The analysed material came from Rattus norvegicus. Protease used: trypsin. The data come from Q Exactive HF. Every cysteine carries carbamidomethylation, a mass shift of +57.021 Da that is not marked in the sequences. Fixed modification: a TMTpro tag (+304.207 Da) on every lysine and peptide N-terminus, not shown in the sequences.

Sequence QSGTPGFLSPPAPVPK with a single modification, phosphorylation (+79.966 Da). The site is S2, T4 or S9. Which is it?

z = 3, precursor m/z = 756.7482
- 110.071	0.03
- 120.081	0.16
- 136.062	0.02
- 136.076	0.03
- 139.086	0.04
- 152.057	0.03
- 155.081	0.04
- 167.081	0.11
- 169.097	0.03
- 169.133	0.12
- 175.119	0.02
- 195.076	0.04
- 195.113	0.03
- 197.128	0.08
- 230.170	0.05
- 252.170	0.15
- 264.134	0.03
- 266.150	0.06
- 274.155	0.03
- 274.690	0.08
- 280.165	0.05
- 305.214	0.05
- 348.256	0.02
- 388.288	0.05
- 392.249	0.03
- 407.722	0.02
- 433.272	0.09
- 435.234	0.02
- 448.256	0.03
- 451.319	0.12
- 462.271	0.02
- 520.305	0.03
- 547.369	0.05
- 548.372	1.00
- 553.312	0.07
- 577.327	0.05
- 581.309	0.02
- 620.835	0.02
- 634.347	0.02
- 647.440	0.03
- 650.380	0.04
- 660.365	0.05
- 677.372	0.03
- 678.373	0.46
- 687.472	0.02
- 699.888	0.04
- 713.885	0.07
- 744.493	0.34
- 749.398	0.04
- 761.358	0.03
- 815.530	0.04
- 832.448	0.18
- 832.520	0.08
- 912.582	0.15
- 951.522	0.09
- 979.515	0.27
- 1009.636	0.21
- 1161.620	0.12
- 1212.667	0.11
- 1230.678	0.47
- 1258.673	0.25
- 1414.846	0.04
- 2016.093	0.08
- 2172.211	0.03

The site is S9, and the peptide is written QSGTPGFLS[+79.9663]PPAPVPK. b(4) at 678.373, b(6) at 832.448 and b(7) at 979.515: consistent with S9, not with T4. With the modification on S9 there is a fit to b(4) at 678.373, b(6) at 832.448 and b(7) at 979.515; with it on S2 there is not.

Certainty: 0.99
Peak annotations: 548.37 (y(2)), 678.37 (b(4)), 744.49 (y(4)), 979.52 (b(7)), 1258.67 (b(10)-H3PO4), 1009.64 (y(7)), 832.45 (b(6)), 120.08 (imm(F)), 912.58 (y(6)), 1161.62 (b(9)-H3PO4), 169.13 (internal PV-CO), 451.32 (y(1)), 951.52 (a(7)), 433.27 (b(1)), 274.69 (y(2)²⁺), 197.13 (internal PV), 266.15 (internal PPA), 577.33 (b(3)), 305.21 (intact tag), 660.37 (b(4)-H2O), 815.53 (y(5)), 650.38 (a(4)), 155.08 (internal PG), 169.10 (internal PA), 520.31 (b(2)), 647.44 (y(3)), 195.11 (internal PP), 462.27 (internal PPAPV)